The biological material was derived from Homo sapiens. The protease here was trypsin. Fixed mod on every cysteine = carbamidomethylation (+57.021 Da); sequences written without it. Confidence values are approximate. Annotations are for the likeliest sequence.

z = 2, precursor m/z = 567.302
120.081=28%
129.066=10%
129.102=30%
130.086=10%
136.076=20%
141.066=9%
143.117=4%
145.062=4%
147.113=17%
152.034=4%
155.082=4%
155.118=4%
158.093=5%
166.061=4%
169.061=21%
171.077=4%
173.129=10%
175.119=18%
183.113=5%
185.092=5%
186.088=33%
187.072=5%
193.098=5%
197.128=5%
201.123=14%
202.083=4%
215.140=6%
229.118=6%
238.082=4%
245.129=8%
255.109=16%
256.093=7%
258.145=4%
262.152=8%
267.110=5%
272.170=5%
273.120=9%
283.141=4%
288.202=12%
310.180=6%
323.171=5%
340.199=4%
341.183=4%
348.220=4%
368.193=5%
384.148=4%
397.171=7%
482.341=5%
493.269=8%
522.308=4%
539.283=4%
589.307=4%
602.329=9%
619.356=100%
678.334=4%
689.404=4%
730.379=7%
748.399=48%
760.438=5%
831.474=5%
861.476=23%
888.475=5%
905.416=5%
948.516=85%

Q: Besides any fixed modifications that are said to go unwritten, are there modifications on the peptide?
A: Affirmative: deamidation on Q5.

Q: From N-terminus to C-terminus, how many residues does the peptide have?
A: 10 amino acid residues.

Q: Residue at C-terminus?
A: R = arginine.

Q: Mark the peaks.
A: 175.119 is y1 +R | 262.152 is y2 +S | 522.308 is y4 +FI | 619.356 is y5 +P | 310.180 is y5^2+ | 748.399 is y6 +Q[Deamidated] | 861.476 is y7 +I | 948.516 is y8 +S | 186.088 is b2 +GQ | 273.120 is b3 +S | 602.329 is y5-NH3 | 169.061 is b2-NH3 | 255.109 is b3-H2O | 256.093 is b3-NH3 | 368.193 is b4-H2O | 158.093 is a2 | 173.129 is int SI-CO | 183.113 is int SI-H2O | 201.123 is int SI | 245.129 is int PF | 120.081 is immonium F

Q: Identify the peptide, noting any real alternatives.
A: GQSIQ[Deamidated]PFISR
How sure: 0.99

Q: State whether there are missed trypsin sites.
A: Zero.

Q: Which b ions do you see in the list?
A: b2 and b3.

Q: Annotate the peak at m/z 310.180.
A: It is y5^2+ at m/z 310.180: the last 5 residues (PFISR), charge 2+.